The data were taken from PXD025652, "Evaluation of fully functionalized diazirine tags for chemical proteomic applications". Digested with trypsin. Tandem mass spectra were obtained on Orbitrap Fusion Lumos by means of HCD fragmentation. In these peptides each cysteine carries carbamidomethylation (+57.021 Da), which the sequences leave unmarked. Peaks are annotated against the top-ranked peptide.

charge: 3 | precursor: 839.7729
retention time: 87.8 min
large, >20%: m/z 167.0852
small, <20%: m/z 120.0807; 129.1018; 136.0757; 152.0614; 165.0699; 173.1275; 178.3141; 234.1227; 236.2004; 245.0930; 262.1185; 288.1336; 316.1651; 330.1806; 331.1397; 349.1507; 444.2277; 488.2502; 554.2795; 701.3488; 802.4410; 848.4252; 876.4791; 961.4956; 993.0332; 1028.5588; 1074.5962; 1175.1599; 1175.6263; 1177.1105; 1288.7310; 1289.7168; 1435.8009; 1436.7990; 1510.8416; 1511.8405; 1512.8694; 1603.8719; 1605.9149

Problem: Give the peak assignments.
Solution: 120.0807 -> imm F; 234.1227 -> a2; 245.0930 -> b2-NH3; 262.1185 -> b2; 316.1651 -> FPA internal; 331.1397 -> b3-H2O; 349.1507 -> b3; 444.2277 -> b4-H2O; 554.2795 -> y4; 701.3488 -> y5; 802.4410 -> y13^2; 848.4252 -> y6; 961.4956 -> y7; 993.0332 -> y16^2; 1028.5588 -> y17^2; 1074.5962 -> y8; 1175.6263 -> y9; 1288.7310 -> y10; 1435.8009 -> y11; 1436.7990 -> y11+i; 1603.8719 -> y13

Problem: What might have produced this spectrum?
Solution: NFSIASFFPAFITLLFFQHNR (confidence 0.99)

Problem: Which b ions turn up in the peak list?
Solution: b2 and b3.

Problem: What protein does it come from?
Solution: Protein FAM8A1 (FAM8A1, Q9UBU6), residues 375 to 395.

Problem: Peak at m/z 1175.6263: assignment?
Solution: m/z 1175.6263 is identified as y9, representing the last 9 residues (TLLFFQHNR), charge 1+.